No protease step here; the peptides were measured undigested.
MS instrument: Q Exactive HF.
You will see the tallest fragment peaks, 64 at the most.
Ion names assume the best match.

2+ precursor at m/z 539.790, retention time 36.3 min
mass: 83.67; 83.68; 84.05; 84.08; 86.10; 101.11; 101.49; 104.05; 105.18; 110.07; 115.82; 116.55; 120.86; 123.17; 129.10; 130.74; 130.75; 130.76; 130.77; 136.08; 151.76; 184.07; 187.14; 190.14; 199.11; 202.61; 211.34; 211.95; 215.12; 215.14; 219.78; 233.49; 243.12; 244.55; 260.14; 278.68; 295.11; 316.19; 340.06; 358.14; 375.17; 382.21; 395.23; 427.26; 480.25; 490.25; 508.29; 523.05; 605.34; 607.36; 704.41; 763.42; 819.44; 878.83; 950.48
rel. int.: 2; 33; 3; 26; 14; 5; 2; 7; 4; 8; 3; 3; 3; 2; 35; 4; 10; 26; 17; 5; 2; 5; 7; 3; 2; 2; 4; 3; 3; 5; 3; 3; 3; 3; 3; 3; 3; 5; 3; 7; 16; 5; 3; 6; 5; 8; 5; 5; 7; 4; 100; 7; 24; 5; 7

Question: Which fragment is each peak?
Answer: 508.29 y4, 607.36 y5, 704.41 y6, 819.44 y7, 950.48 y8, 260.14 b2, 375.17 b3, 243.12 b2-NH3, 358.14 b3-NH3, 101.11 a1, 84.08 imm K-NH3, 104.05 imm M, 136.08 imm Y

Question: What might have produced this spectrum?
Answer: KMDPVAYRV (confidence 0.99)